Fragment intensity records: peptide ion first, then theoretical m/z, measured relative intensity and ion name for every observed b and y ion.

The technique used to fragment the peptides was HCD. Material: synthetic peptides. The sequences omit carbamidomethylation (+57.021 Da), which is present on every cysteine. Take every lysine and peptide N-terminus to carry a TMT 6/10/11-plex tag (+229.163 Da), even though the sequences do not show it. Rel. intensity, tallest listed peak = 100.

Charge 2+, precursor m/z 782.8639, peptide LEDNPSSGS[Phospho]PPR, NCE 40
175.12	100	y1
272.17	11	y2
343.25	31	b1
369.22	99	y3
472.30	26	b2
587.32	83	b3
701.37	50	b4
885.45	10	b6
972.48	8	b7

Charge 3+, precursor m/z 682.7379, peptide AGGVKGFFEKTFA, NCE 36
120.08	28	Imm-F
301.21	54	b1
358.23	16	b2
415.25	18	b3
436.29	33	b5++
464.80	13	b6++
514.32	24	b4
538.34	33	b7++
611.87	26	b8++
676.39	100	b9++
695.43	44	y4
766.95	16	y9++
824.47	37	y5
873.50	56	y12++
971.54	30	y6
1175.63	22	y8

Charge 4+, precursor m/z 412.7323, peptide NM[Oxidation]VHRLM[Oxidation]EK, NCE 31
295.16	6	b5+++
344.21	67	b1
353.54	17	y6+++
364.19	2	b4++
376.28	28	y1
381.87	2	b7+++
383.22	3	y4++
386.56	5	y7+++
424.88	1	b8+++
442.24	4	b5++
461.27	26	y5++
491.25	25	b2
505.32	18	y2
529.80	100	y6++
572.30	1	b7++
579.34	8	y7++
590.32	5	b3
652.35	2	y3
765.44	3	y4

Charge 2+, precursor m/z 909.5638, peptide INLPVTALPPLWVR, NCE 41
175.12	23	y1
274.19	5	y2
343.25	40	b1
457.30	100	b2
460.27	5	y3
570.38	37	b3
573.35	1	y4
667.43	3	b4
670.40	5	y5
766.50	9	b5
767.46	33	y6
867.55	10	b6
880.54	7	y7
938.59	15	b7
951.58	7	y8
1051.67	8	b8
1052.63	9	y9
1151.69	5	y10
1248.75	40	y11
1361.83	5	y12
1475.87	10	y13

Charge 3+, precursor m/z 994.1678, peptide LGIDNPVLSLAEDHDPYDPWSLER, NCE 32
175.12	15	y1
304.16	2	y2
343.25	8	b1
400.28	2	b2
417.25	2	y3
504.28	4	y4
513.36	4	b3
628.39	20	b4
690.36	2	y5
707.82	10	y11++
742.43	32	b5
765.34	3	y12++
787.41	100	y6
829.86	3	y13++
839.48	6	b6
852.46	11	b14++
865.38	3	y14++
902.44	4	y7
909.98	61	b15++
921.92	2	y15++
938.55	15	b7
1040.03	4	b17++
1051.63	12	b8
1097.55	47	b18++
1138.67	4	b9
1162.55	43	y9
1177.06	2	y20++
1251.75	4	b10
1277.58	6	y10
1322.79	3	b11
1414.64	3	y11
1451.83	3	b12
1566.86	4	b13